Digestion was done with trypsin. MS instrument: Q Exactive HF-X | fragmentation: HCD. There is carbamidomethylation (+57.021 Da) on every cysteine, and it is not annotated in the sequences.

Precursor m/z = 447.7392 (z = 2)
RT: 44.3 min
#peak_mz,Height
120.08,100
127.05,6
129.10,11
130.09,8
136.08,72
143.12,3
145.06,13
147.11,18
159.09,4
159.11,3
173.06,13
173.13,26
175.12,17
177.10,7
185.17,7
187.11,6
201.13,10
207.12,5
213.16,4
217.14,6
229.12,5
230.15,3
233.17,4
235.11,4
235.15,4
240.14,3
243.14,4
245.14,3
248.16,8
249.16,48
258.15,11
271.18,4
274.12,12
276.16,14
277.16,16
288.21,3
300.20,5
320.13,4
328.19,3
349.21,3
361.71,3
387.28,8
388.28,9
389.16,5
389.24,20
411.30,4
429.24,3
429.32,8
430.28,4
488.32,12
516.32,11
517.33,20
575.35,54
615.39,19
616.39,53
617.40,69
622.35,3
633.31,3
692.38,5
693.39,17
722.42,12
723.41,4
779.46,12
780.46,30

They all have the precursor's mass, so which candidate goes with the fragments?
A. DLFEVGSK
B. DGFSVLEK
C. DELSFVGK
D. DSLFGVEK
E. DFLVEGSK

B fits best. Matched b and y ions per candidate: 2 for A, 9 for B, 1 for C, 2 for D and 1 for E.

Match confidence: high
Matched peaks: 147.11 (y1 +K) | 276.16 (y2 +E) | 389.24 (y3 +L) | 488.32 (y4 +V) | 575.35 (y5 +S) | 722.42 (y6 +F) | 361.71 (y6²⁺) | 173.06 (b2 +DG) | 320.13 (b3 +F) | 129.10 (y1-H2O) | 130.09 (y1-NH3) | 258.15 (y2-H2O) | 145.06 (a2) | 300.20 (internal SVL) | 429.24 (internal SVLE) | 120.08 (immonium F)